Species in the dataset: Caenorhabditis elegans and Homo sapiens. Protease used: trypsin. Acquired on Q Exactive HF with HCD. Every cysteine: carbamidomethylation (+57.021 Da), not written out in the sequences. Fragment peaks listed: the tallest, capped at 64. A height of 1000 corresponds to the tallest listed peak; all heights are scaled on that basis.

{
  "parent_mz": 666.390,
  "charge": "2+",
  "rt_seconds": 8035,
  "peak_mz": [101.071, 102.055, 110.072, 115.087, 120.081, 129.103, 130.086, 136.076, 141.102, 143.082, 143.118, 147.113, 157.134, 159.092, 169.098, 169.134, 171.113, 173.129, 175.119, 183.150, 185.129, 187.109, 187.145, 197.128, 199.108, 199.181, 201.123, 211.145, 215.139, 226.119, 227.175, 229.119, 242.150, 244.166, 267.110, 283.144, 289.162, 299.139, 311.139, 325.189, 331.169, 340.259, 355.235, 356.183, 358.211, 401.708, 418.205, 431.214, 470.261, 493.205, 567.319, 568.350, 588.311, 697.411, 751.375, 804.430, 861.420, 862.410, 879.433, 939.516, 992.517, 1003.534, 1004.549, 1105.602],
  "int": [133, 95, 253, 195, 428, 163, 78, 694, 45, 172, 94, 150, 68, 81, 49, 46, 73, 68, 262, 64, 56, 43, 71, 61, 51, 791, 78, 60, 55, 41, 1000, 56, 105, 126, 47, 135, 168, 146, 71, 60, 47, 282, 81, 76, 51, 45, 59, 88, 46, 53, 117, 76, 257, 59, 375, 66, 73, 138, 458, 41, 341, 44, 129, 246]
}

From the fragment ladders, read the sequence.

The 2+ precursor at m/z 666.390 corresponds to a neutral mass of 1330.765 Da.

y fragments, read from the C-terminus, starting with one water and one proton (19.018):
y1 175.119: +156.101 = R
y2 289.162: +114.043 = N
y3 418.205: +129.043 = E
y5 588.311: +170.106 = tentatively A + V, or G + L/I, order unknown
y6 751.375: +163.064 = Y
y7 879.433: +128.058 = Q
y8 992.517: +113.084 = L/I
y9 1105.602: +113.085 = L/I
Last y -> MH+ (whole peptide): 226.17 = a mass that would fit L/I + L/I

Series: b; read from: N-terminus; start: a proton (1.007):
b2 227.175: +226.168 = a mass that would fit L/I + L/I
b3 340.259: +113.084 = L/I

Together the steps give [226.168 Da]LLQY[170.106 Da]ENR, with each open stretch written as its mass. Any L could be I.

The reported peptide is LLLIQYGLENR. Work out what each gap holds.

The gap of 226.168 is LL, calculated 226.168.
The gap of 170.106 is GL, calculated 170.106.
Total: 1330.761 Da calculated, 1330.765 Da from the precursor.

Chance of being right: 99%
Fragment assignments: y1 175.119; y2 289.162; y3 418.205; y5 588.311; y6 751.375; y7 879.433; y8 992.517; y9 1105.602; b2 227.175; b3 340.259; y7-H2O 861.420; y7-NH3 862.410; y7-H2O^2+ 431.214; a2 199.181; internal GL-CO 143.118; internal GL 171.113; internal IQ 242.150; internal LIQ 355.235; imm. Q 101.071; imm. E 102.055; imm. Y 136.076